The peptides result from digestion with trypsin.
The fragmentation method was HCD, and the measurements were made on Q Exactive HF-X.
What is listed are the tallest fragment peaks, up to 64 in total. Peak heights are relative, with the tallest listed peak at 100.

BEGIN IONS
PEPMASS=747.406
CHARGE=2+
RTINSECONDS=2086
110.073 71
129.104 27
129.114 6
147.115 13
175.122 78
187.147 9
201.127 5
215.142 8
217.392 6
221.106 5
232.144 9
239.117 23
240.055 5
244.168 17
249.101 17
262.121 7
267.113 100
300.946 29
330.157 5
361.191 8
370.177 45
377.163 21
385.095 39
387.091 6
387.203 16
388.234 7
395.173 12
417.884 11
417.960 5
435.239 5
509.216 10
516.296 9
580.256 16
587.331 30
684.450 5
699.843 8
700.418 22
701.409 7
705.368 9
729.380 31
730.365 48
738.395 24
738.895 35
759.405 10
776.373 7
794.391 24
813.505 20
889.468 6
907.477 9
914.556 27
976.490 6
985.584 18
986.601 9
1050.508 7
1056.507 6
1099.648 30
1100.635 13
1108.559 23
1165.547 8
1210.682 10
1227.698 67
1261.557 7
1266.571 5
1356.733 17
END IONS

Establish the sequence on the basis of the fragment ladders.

Charge 2+ and m/z 747.406 put the neutral mass of the precursor at 1492.797 Da.

Series: y; read from: C-terminus; start: water plus a proton (19.018):
y1 175.122: +156.104 = R
y2 232.144: +57.022 = G
y? 388.234: +156.090 = tentatively R, or G + V, order unknown
y? 516.296: +128.062 = Q
y? 587.331: +71.035 = A
y? 700.418: +113.087 = L/I
y? 813.505: +113.087 = L/I
y? 914.556: +101.051 = T
y? 1099.648: +185.092 = tentatively A + N, or G + Q, order unknown
y? 1227.698: +128.050 = Q
y? 1356.733: +129.035 = E
Remainder from the last y ion to MH+: 137.07 = H

Reading from the N-terminal end, the b series starts at a proton (1.007):
b2 267.113: +266.106 = tentatively E + H, order unknown
b3 395.173: +128.060 = Q
b4 509.216: +114.043 = N
b5 580.256: +71.040 = A
b7 794.391: +214.135 = tentatively L/I + T, order unknown
b8 907.477: +113.086 = L/I

Result: HEQNATLLAQ(156.090 Da)GR, incomplete where a mass is shown. L is written for L/I.

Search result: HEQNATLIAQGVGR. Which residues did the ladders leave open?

GV weighs 156.090, for the gap of 156.090.
Calculated mass 1492.775 Da; observed 1492.797 Da.

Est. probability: 99%
Interpreted peaks:
m/z 110.07: immonium H
m/z 129.11: immonium R
m/z 175.12: y1
m/z 187.15: int TL-CO
m/z 215.14: int TL
m/z 232.14: y2
m/z 239.12: a2
m/z 249.10: b2-H2O
m/z 267.11: b2
m/z 377.16: b3-H2O
m/z 388.23: y4
m/z 395.17: b3
m/z 509.22: b4
m/z 516.30: y5
m/z 580.26: b5
m/z 587.33: y6
m/z 700.42: y7
m/z 738.40: parent-H2O 2+
m/z 738.90: parent-NH3 2+
m/z 776.37: b7-H2O
m/z 794.39: b7
m/z 813.51: y8
m/z 889.47: b8-H2O
m/z 907.48: b8
m/z 914.56: y9
m/z 1099.65: y11
m/z 1210.68: y12-NH3
m/z 1227.70: y12
m/z 1356.73: y13